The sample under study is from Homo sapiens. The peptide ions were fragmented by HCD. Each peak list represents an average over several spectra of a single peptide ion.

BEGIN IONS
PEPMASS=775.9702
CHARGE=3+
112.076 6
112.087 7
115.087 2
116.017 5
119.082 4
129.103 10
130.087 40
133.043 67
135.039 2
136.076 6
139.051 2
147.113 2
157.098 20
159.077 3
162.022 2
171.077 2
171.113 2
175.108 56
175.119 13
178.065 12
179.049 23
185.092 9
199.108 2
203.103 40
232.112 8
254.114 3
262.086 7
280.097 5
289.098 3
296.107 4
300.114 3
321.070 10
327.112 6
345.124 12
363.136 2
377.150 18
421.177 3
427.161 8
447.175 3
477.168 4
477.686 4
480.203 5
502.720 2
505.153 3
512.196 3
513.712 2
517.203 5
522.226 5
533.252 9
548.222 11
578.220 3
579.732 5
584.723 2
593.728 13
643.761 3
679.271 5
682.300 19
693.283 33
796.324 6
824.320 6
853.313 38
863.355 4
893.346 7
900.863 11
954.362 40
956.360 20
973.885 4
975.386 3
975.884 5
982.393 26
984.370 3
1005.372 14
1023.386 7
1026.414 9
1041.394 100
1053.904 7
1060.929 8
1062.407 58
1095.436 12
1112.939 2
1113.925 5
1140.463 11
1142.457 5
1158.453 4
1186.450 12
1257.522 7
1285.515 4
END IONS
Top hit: TTC[Carbamidomethyl]YRPSC[Carbamidomethyl]C[Carbamidomethyl]VSTC[Carbamidomethyl]C[Carbamidomethyl]RPTC[Carbamidomethyl]
Match confidence: firm
PTMs: carbamidomethylation on C3, carbamidomethylation on C8, carbamidomethylation on C9, carbamidomethylation on C13, carbamidomethylation on C14 and carbamidomethylation on C18
Chemical formula: C88H144N30O32S6
Monoisotopic mass: 2324.8887 Da
Share of listed intensity explained: 71%
Bond coverage: 15 of 17
Protein match: Keratin-associated protein 4-2 (KRTAP4-2, Q9BYR5)
Residues: 113-130
Taxon: Homo sapiens
Marked peaks: 112.087 (immonium R-NH3), 133.043 (immonium C(cam)), 136.076 (immonium Y), 171.113 (internal PT-CO), 175.108 (a2), 179.049 (y1), 185.092 (b2-H2O), 199.108 (internal PT), 203.103 (b2), 262.086 (y2-H2O), 280.097 (y2), 321.070 (internal C[Carbamidomethyl]C[Carbamidomethyl]), 345.124 (b3-H2O), 363.136 (b3), 377.150 (y3), 427.161 (y6^2), 477.168 (internal C[Carbamidomethyl]C[Carbamidomethyl]R), 477.686 (y7^2), 480.203 (internal C[Carbamidomethyl]YR), 505.153 (internal PSC[Carbamidomethyl]C[Carbamidomethyl]), 512.196 (y8-H2O^2), 513.712 (b8^2), 533.252 (y4), 578.220 (internal TC[Carbamidomethyl]C[Carbamidomethyl]R), 584.723 (b9-H2O^2), 593.728 (b9^2), 682.300 (b5), 693.283 (y5), 853.313 (y6), 900.863 (y14^2), 954.362 (y7), 973.885 (y15-NH3^2), 975.386 (b15^2), 975.884 (b15^2 isotope), 982.393 (y15^2), 1023.386 (y8-H2O), 1026.414 (b8), 1041.394 (y8), 1062.407 (y16^2), 1112.939 (y17^2), 1140.463 (y9), 1158.453 (a9), 1186.450 (b9), 1257.522 (a10), 1285.515 (b10)